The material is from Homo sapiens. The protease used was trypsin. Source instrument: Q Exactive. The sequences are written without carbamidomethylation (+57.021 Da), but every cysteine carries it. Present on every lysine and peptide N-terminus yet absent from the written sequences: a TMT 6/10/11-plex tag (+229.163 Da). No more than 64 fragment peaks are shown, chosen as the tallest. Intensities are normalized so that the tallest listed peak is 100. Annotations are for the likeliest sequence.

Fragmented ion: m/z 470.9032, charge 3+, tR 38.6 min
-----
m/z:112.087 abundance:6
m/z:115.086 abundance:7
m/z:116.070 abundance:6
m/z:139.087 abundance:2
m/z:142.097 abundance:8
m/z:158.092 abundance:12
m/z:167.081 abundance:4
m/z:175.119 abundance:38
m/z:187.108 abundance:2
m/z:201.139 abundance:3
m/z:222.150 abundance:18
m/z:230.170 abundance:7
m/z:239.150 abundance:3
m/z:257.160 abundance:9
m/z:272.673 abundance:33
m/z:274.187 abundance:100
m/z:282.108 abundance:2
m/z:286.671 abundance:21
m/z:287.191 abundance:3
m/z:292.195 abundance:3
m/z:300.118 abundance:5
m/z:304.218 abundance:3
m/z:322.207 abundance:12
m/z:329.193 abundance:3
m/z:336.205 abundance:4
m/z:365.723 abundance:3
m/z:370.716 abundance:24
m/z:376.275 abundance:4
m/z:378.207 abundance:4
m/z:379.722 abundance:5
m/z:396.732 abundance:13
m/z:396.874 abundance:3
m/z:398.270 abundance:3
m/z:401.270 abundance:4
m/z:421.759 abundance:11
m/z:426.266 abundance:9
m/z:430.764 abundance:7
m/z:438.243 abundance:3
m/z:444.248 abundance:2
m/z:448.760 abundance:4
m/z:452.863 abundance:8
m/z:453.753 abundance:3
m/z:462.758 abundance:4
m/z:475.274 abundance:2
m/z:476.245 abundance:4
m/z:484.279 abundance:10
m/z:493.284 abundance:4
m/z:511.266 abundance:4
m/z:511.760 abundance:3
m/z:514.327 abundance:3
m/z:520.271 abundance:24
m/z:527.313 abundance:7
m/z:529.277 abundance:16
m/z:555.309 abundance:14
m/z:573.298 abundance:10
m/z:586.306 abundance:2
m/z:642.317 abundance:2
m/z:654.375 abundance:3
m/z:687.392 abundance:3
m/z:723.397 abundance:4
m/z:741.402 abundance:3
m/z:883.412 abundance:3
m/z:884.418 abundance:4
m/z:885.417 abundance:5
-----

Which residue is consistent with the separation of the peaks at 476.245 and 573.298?
The separation is 97.053, consistent with proline (P) at residue mass 97.053.

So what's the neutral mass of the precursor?
1409.688 Da, which is the difference m/z − 1.00728 multiplied by 3.

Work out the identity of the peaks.
y1+ +R (175.119), y2+ +V (274.187), y4+ +SD (476.245), y5+ +P (573.298), b1+ +G (287.191), b2++ +R (222.150), b3++ +E (286.671), b4++ +V (336.205), y1-NH3+ (158.092), y2-NH3+ (257.160), y6-H3PO4+ (642.317), b2-NH3+ (426.266), b3-NH3+ (555.309), b4-NH3+ (654.375), b5-H3PO4++ (370.716), b7-H3PO4++ (462.758), b8-H3PO4++ (520.271), parent-H3PO4+++ (438.243), internal-PSD-H2O (282.108), internal-PSD (300.118), imm. R-NH3 (112.087), whole tag (230.170)

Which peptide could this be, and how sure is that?
GREVS(+79.97)PSDVR
Conf.: high

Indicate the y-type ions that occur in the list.
y1, y2, y4 and y5.

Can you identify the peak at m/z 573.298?
m/z 573.298 is y5+: the last 5 residues (PSDVR), charge 1+.

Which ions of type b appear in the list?
b1, b2, b3 and b4.